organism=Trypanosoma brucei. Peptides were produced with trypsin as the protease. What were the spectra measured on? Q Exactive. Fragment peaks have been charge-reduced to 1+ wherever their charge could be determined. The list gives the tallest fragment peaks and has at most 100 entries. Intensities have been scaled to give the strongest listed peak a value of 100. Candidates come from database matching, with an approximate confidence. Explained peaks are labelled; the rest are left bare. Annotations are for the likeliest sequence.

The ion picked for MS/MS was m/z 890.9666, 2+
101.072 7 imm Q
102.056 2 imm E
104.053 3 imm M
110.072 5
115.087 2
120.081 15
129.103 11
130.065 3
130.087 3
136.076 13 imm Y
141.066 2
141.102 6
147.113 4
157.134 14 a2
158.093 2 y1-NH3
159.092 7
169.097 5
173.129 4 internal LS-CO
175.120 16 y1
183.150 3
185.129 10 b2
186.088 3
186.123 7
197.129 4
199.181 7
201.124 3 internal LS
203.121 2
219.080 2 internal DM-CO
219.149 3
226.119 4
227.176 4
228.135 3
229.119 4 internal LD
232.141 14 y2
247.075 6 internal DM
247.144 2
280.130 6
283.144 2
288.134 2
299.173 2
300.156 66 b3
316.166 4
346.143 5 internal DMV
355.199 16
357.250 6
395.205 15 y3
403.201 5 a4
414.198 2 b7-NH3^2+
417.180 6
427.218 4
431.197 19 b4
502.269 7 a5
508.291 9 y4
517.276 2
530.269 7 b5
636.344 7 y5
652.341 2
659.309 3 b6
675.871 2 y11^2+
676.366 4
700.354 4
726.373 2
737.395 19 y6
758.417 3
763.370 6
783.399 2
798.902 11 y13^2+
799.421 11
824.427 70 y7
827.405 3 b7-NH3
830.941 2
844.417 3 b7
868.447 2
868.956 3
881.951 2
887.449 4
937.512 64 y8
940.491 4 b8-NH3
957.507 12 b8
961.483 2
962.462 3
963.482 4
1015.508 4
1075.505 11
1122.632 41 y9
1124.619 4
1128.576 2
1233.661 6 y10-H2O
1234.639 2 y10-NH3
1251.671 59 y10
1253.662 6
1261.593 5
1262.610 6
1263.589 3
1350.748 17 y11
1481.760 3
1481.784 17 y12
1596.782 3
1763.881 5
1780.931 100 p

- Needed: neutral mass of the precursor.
  1779.919 Da, which is the difference m/z − 1.00728 multiplied by 2.

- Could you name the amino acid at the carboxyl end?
  That is arginine (R).

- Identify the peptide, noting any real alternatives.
  ALDMVEK(cam)LSTQLYGR
Reliability: 0.90
Could also be: n/a

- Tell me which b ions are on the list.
  b2, b3, b4, b5, b6, b7 and b8.

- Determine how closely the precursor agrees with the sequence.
  The theoretical m/z is 890.9667, which gives an error of -0.2 ppm.